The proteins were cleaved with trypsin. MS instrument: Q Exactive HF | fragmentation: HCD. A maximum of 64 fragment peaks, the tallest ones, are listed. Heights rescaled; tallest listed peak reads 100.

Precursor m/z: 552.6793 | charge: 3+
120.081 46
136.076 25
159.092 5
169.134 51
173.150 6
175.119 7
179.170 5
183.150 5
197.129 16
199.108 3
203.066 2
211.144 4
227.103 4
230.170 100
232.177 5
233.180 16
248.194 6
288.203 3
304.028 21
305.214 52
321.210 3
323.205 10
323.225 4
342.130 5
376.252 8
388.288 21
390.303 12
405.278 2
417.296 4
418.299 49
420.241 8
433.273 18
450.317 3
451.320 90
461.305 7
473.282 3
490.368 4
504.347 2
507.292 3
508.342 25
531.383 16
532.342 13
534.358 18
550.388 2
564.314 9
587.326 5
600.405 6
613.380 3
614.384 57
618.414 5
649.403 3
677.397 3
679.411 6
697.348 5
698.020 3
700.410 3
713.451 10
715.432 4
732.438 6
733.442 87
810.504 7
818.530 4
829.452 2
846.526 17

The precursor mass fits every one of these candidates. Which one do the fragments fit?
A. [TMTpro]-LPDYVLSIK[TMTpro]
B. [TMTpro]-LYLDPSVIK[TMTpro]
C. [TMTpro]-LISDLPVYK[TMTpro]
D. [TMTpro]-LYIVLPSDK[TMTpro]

C ([TMTpro]-LISDLPVYK[TMTpro]). Count the b and y ions that match: 2 for A, 2 for B, 9 for C and 2 for D.

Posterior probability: 99%
Fragment ions:
- 451.320: y1
- 614.384: y2
- 713.451: y3
- 810.504: y4
- 418.299: b1
- 531.383: b2
- 618.414: b3
- 733.442: b4
- 846.526: b5
- 600.405: b3-H2O
- 715.432: b4-H2O
- 390.303: a1
- 818.530: a5
- 169.134: int(PV-CO)
- 183.150: int(LP-CO)
- 197.129: int(PV)
- 203.066: int(SD)
- 211.144: int(LP)
- 136.076: imm Y
- 305.214: cleaved tag